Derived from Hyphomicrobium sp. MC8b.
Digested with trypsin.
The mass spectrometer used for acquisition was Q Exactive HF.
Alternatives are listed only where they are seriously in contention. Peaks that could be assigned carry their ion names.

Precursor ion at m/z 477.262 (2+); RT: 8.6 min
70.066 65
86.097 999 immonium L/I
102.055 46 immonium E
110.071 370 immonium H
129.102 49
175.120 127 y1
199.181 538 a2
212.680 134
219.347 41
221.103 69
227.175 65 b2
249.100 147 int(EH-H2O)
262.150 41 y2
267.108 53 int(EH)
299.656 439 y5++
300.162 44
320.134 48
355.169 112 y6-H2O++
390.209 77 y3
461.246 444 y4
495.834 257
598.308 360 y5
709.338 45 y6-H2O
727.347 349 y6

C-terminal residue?
Arginine, i.e. R.

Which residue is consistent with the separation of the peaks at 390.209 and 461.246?
Difference 71.037, in line with alanine (A) (residue mass 71.037).

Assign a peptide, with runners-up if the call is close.
LLEHAQSR
Assignment confidence: almost certain, 99%
Could also be: nothing close

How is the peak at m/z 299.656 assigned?
For m/z 299.656, the assignment is y5++: the last 5 residues (HAQSR), charge 2+.

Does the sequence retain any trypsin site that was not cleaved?
Zero.

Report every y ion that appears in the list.
y1, y2, y3, y4, y5 and y6.

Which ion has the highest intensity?
Ion: immonium L/I. m/z: 86.097. Corresponds to the immonium ion of leucine or isoleucine.